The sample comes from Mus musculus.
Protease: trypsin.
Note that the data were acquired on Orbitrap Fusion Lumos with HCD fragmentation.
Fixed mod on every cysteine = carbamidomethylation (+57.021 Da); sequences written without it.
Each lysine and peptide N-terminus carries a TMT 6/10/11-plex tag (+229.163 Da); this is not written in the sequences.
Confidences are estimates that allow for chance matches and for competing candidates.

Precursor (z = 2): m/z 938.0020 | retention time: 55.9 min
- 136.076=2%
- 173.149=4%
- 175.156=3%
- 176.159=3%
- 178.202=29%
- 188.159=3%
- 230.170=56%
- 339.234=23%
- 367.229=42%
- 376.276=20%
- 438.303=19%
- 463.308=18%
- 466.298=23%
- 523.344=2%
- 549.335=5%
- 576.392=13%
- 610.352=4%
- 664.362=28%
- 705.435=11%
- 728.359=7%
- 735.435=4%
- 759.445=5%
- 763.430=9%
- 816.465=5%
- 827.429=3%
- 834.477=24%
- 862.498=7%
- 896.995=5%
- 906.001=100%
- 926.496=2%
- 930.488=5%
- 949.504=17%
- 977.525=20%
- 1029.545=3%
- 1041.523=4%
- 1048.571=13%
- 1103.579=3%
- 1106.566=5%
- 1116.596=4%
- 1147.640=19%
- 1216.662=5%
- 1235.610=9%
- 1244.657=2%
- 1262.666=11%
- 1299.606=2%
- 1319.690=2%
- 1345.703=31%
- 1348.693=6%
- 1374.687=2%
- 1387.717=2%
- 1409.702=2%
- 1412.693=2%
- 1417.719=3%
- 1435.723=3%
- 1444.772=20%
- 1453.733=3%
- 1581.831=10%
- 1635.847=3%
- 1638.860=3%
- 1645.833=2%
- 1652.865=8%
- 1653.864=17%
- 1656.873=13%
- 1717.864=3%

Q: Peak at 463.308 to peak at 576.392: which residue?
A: The gap is 113.084, which matches leucine or isoleucine (L/I), residue mass 113.084.

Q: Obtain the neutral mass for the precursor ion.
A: Evaluating 2 × (m/z − 1.00728) gives 1873.989 Da.

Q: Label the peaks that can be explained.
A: y1 at 376.276 | y2 at 463.308 | y3 at 576.392 | y4 at 705.435 | y5 at 834.477 | y6 at 949.504 | y7 at 1048.571 | y8 at 1147.640 | y9 at 1262.666 | y10 at 1409.702 | b1 at 367.229 | b2 at 466.298 | b4 at 728.359 | b5 at 827.429 | b6 at 926.496 | b7 at 1041.523 | b9 at 1299.606 | b10 at 1412.693 | y5-H2O at 816.465 | y9-H2O at 1244.657 | y10-CH4SO at 1345.703 | y11-CH4SO at 1444.772 | b3-CH4SO at 549.335 | b4-CH4SO at 664.362 | b5-CH4SO at 763.430 | b6-CH4SO at 862.498 | b7-CH4SO at 977.525 | b8-CH4SO at 1106.566 | b9-CH4SO at 1235.610 | b10-CH4SO at 1348.693 | b11-CH4SO at 1435.723 | a1 at 339.234 | a2 at 438.303 | parent-CH4SO^2 at 906.001 | whole tag at 230.170

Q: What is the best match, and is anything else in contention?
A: HVM(ox)DVVDEELSK
Est. probability: 0.99
Could also be: none found

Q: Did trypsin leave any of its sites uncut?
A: Zero.

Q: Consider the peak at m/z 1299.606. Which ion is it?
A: The peak at m/z 1299.606 is assigned to b9, which represents the first 9 residues (HVMDVVDEE), charge 1+.

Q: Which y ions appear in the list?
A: y1, y2, y3, y4, y5, y6, y7, y8, y9 and y10.

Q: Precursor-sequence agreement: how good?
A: We calculate m/z 938.0003, so the error is +1.8 ppm.